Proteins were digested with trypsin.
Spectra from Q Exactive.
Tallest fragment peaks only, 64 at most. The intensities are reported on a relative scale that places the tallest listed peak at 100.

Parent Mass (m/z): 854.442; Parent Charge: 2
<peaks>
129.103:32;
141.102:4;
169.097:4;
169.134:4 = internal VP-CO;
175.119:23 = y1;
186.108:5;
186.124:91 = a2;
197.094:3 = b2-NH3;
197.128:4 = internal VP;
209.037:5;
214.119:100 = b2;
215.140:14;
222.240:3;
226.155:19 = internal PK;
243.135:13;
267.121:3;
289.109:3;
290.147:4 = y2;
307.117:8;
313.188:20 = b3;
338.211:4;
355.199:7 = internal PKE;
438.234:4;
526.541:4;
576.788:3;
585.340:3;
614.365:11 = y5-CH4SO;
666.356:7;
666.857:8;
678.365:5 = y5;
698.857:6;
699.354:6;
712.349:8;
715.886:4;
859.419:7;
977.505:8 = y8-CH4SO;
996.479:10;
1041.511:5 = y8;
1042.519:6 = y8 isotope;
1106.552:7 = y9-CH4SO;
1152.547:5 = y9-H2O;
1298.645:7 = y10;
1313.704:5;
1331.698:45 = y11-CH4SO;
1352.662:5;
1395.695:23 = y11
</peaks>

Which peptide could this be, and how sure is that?
NVVPKETFDM[Oxidation]IKDR
Confidence: 99%
Not ruled out: none

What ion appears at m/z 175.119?
Peak m/z 175.119 -> y1: the last residue (R), charge 1+.

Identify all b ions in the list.
b2 and b3.

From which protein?
Uncharacterized protein (NITMOv2_0954, A0A0K2G8V4), residues 211 to 224.